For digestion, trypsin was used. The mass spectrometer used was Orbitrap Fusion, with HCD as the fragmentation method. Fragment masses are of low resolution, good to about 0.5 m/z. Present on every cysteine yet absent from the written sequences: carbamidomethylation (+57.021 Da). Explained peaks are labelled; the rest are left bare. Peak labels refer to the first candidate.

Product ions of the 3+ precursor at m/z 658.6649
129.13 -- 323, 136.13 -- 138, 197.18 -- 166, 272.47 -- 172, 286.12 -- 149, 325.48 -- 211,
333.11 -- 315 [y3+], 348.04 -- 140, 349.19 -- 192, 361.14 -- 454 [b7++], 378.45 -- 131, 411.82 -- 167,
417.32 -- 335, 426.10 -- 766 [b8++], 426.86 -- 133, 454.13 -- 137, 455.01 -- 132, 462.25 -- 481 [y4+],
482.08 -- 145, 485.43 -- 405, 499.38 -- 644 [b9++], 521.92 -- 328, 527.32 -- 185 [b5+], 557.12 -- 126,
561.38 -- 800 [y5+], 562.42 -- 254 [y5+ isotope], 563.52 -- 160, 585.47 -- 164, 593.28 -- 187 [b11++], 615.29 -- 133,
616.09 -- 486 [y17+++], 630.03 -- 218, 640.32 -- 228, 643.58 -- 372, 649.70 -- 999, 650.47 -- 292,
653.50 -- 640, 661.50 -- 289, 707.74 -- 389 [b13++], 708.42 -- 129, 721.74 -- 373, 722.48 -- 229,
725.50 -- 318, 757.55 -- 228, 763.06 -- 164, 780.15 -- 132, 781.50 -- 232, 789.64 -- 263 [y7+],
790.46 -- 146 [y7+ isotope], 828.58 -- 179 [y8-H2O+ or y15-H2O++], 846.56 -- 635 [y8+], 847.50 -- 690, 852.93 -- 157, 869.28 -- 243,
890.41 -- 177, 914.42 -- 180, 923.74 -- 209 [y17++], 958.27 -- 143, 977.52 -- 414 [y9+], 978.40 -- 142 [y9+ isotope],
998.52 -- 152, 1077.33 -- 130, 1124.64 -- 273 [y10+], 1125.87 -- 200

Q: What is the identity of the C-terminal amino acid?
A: Residue: arginine (R).

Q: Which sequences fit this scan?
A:
1. KGDILGHEFMGEVVETGR (prob. 0.99)

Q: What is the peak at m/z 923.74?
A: m/z 923.74, ion y17++, the last 17 residues (GDILGHEFMGEVVETGR), charge 2+.

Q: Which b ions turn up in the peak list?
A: b5, b7, b8, b9, b11 and b13.

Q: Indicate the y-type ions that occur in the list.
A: y3, y4, y5, y7, y8, y9, y10 and y17.